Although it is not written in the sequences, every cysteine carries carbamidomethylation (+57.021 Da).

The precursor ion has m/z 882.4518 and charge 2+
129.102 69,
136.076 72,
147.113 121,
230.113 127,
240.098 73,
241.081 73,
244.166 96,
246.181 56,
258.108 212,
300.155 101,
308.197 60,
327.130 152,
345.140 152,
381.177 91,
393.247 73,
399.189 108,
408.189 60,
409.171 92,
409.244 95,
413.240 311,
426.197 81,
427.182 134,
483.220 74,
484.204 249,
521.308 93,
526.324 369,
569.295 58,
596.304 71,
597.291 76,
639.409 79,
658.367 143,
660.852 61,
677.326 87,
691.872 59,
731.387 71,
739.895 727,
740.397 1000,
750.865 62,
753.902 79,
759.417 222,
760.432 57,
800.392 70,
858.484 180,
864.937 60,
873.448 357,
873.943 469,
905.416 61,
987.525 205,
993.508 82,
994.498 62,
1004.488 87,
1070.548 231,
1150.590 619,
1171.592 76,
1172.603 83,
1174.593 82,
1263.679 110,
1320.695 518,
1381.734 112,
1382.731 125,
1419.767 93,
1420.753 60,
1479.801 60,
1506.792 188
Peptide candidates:
* QESVGIYEVTHQFVK: confident
Chemical formula: C80H122N20O25
Error: +0.0 ppm
Matched intensity: 54%
Measured neutral mass: 1762.889 Da
Residues the ladder does not order: Q1-E2
Assignments:
m/z 147.113: y1
m/z 246.181: y2
m/z 393.247: y3
m/z 521.308: y4
m/z 658.367: y5
m/z 759.417: y6
m/z 858.484: y7
m/z 987.525: y8
m/z 1150.590: y9
m/z 1263.679: y10
m/z 1320.695: y11
m/z 660.852: y11(2+)
m/z 1419.767: y12
m/z 1506.792: y13
m/z 753.902: y13(2+)
m/z 258.108: b2
m/z 345.140: b3
m/z 129.102: y1-H2O
m/z 240.098: b2-H2O
m/z 241.081: b2-NH3
m/z 327.130: b3-H2O
m/z 426.197: b4-H2O
m/z 427.182: b4-NH3
m/z 483.220: b5-H2O
m/z 484.204: b5-NH3
m/z 596.304: b6-H2O
m/z 597.291: b6-NH3
m/z 677.326: b12-H2O(2+)
m/z 750.865: b13-H2O(2+)
m/z 800.392: b14-H2O(2+)
m/z 230.113: a2
m/z 873.448: precursor-H2O(2+)
m/z 873.943: precursor-NH3(2+)
m/z 136.076: immonium Y

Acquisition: The sample originates from Homo sapiens. Ions fragmented via HCD.